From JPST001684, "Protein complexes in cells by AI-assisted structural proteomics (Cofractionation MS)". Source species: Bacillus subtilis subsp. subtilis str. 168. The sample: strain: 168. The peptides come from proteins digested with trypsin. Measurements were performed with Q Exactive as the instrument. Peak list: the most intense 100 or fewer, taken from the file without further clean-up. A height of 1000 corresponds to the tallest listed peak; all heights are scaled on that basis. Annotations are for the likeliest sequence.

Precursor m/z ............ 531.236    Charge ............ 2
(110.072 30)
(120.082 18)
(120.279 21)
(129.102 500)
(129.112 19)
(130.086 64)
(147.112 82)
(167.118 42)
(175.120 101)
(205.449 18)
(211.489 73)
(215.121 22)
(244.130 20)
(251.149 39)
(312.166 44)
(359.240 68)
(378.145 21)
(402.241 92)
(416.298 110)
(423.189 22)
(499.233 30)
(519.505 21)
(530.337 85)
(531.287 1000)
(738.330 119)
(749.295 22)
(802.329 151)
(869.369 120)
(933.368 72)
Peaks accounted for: 147.11 -> y1 +K, 423.19 -> y3 +M[Oxidation]E, 802.33 -> y6 +SYE, 933.37 -> y7 +M, 129.10 -> y1-H2O, 130.09 -> y1-NH3, 738.33 -> y6-CH4SO, 869.37 -> y7-CH4SO, 499.23 -> precursor-CH4SO++
Peptide: KMSYEM[Oxidation]EK - 0.99
Mods: oxidation on M6 | Molecular formula: C44H72N10O16S2 | Calculated mass: 1060.4569 Da | Protein's organism: Bacillus subtilis | Order not shown by the fragments: S3-E5, M6-E7